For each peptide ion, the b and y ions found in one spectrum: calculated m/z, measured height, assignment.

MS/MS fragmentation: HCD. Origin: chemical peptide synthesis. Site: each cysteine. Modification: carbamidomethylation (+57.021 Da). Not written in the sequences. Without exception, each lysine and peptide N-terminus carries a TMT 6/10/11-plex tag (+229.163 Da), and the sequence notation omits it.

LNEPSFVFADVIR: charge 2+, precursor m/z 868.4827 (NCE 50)
175.12	100	y1
288.20	14	y2
343.25	55	b1
387.27	51	y3
457.30	40	b2
502.30	4	y4
573.34	2	y5
586.34	32	b3
683.39	5	b4
720.40	2	y6
770.42	18	b5
819.47	1	y7
917.49	9	b6
1016.56	2	b7
1150.63	2	y10

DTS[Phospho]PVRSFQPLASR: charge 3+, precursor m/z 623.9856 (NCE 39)
175.12	44	y1
262.15	5	y2
272.17	5	y5^2
333.19	6	y3
345.20	23	b1
483.24	4	b6^2
531.30	16	y9^2
543.32	33	y5
600.29	3	b8^2
629.36	100	y11^2
664.32	9	b9^2
671.38	8	y6
804.90	4	b12^2
818.45	10	y7
905.48	20	y8

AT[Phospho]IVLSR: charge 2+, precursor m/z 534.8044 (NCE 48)
175.12	100	y1
262.15	20	y2
301.21	37	b1
375.24	15	y3
474.30	18	y4
482.22	5	b2
587.39	18	y5
595.31	2	b3
694.37	2	b4

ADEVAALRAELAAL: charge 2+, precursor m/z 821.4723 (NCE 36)
132.10	8	y1
203.14	14	y2
274.18	4	y3
301.21	38	b1
387.26	1	y4
416.23	100	b2
528.31	33	b8^2
545.28	53	b3
563.82	8	b9^2
613.86	1	y12^2
628.35	70	b10^2
644.35	34	b4
684.89	37	b11^2
715.38	42	b5
720.41	63	b12^2
743.44	9	y7
755.92	58	b13^2
786.42	60	b6
856.53	9	y8
899.50	22	b7
927.56	11	y9
998.60	24	y10
1055.60	2	b8
1097.67	25	y11
1226.71	48	y12
1255.68	3	b10
1341.74	22	y13
1368.77	2	b11
1439.81	1	b12